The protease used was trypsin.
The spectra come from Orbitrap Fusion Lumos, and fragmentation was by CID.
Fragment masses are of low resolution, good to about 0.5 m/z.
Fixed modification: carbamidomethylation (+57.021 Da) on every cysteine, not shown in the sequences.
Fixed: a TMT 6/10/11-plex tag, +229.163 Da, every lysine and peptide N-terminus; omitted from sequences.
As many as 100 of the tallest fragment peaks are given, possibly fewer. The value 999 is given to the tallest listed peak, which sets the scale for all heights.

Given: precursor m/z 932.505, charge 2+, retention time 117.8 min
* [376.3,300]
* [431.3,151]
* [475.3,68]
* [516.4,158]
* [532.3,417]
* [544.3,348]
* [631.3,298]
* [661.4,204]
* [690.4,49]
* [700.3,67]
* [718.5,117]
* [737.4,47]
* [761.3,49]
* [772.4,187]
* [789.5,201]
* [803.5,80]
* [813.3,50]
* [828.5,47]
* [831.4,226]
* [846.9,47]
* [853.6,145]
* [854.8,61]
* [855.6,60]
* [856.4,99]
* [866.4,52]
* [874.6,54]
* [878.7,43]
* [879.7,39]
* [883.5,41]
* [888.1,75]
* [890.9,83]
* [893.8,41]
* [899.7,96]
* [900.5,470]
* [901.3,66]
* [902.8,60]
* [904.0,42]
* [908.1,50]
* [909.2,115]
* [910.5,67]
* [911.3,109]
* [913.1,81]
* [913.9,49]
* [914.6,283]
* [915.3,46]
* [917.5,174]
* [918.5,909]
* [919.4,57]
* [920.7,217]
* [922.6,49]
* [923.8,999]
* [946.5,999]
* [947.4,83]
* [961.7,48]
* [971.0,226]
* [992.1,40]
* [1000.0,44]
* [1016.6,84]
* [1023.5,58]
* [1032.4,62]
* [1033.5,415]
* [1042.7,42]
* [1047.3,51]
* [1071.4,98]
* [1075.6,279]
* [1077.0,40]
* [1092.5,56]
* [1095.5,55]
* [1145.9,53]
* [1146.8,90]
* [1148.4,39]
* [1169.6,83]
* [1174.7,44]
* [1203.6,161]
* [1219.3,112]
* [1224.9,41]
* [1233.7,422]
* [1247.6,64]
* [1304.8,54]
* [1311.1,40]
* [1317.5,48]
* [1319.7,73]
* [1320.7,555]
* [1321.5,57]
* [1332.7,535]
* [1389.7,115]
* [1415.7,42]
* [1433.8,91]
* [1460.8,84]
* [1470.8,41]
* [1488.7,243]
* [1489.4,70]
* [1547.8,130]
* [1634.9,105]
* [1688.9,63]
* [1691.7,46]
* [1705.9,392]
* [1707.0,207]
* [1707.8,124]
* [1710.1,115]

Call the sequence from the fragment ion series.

A neutral mass of 1862.995 Da follows from the precursor at m/z 932.505 with charge 2+.

With water plus a proton (19.018) as the starting point, the y ladder from the C-terminus reads:
y1 376.3: +357.3 = K(+229.16)
y2 475.3: +99.0 = V
y3 532.3: +57.0 = G
y4 661.4: +129.1 = E
y5 789.5: +128.1 = Q
y6 918.5: +129.0 = E
y7 1033.5: +115.0 = D
y8 1146.8: +113.3 = L/I
y9 1233.7: +86.9 = S
y10 1320.7: +87.0 = S
y11 1433.8: +113.1 = L/I
y12 1547.8: +114.0 = N
Remaining mass between the last y ion and MH+: 316.2 = S with the terminal +229.16

For the b series, read from the N-terminus and start from a proton (1.007):
b2 431.3: +430.3 = a gap (could be N + S, after taking off the terminal +229.16, in either order)
b3 544.3: +113.0 = L/I
b4 631.3: +87.0 = S
b5 718.5: +87.2 = S
b6 831.4: +112.9 = L/I
b7 946.5: +115.1 = D
b8 1075.6: +129.1 = E
b9 1203.6: +128.0 = Q
b10 1332.7: +129.1 = E
b11 1389.7: +57.0 = G
b12 1488.7: +99.0 = V
MH+ minus water minus the last b ion: 357.3 = K(+229.16)

matched_peptide = SNLSSLDEQEGVK; calculated_mass = 1862.999 Da. The masses do not tell L from I, so that choice is not read from the ladders.

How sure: 0.99
Matched peaks:
- y1, 376.3
- b2, 431.3
- y2, 475.3
- a3, 516.4
- y3, 532.3
- b3, 544.3
- b4, 631.3
- y4, 661.4
- a5, 690.4
- b5-H2O, 700.3
- b5, 718.5
- y5-NH3, 772.4
- y5, 789.5
- a6, 803.5
- b6, 831.4
- y6, 918.5
- y6+i, 919.4
- prec-H2O^2, 923.8
- b7, 946.5
- b7+i, 947.4
- y7-NH3, 1016.6
- y7, 1033.5
- b8, 1075.6
- y8, 1146.8
- b9, 1203.6
- y9, 1233.7
- y10, 1320.7
- b10, 1332.7
- b11, 1389.7
- y11-H2O, 1415.7
- y11, 1433.8
- b12-H2O, 1470.8
- b12, 1488.7
- y12, 1547.8